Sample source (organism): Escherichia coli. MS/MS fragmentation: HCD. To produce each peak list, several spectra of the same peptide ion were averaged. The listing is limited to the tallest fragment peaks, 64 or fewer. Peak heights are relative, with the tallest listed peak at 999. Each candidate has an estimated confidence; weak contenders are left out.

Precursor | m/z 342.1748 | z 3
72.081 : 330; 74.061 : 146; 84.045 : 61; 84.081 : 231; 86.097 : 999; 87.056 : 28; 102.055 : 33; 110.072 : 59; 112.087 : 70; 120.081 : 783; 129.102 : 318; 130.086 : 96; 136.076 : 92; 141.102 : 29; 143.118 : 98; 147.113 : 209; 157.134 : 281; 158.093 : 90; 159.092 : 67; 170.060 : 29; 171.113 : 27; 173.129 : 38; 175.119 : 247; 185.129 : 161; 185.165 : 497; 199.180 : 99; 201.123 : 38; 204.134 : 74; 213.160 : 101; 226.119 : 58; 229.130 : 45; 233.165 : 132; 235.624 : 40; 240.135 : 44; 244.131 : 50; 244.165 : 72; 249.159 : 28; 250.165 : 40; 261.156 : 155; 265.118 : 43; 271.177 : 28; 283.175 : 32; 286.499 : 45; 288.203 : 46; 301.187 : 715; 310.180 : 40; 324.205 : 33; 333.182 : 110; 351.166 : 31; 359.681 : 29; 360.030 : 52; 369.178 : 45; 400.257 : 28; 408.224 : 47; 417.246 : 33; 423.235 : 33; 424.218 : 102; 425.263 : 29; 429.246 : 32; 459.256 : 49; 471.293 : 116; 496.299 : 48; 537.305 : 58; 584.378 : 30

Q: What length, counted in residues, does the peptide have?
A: It contains 8 residues.

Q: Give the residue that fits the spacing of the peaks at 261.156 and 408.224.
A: It works out to 147.068, which fits phenylalanine (F) (residue mass 147.068).

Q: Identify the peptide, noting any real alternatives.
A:
1. E[Glu->pyro-Glu]KEFTFNK (confident)

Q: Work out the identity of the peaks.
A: {"y_1 2+": 74.061, "a_1": 84.045, "imm(K-NH3)": 84.081, "imm(N)": 87.056, "imm(E)": 102.055, "imm(F)": 120.081, "y_1-H2O": 129.102, "y_1-NH3": 130.086, "y_1": 147.113, "b_2": 240.135, "y_2-NH3": 244.131, "y_2": 261.156, "b_3-H2O": 351.166, "b_3": 369.178, "y_3": 408.224}

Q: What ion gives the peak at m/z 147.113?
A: The ion y_1 accounts for m/z 147.113: the last residue (K), charge 1+.

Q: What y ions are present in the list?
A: y1, y2 and y3.

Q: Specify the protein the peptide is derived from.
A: D-alanyl-D-alanine carboxypeptidase DacC (dacC, P08506), residues 207 to 214.

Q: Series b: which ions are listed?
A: b2 and b3.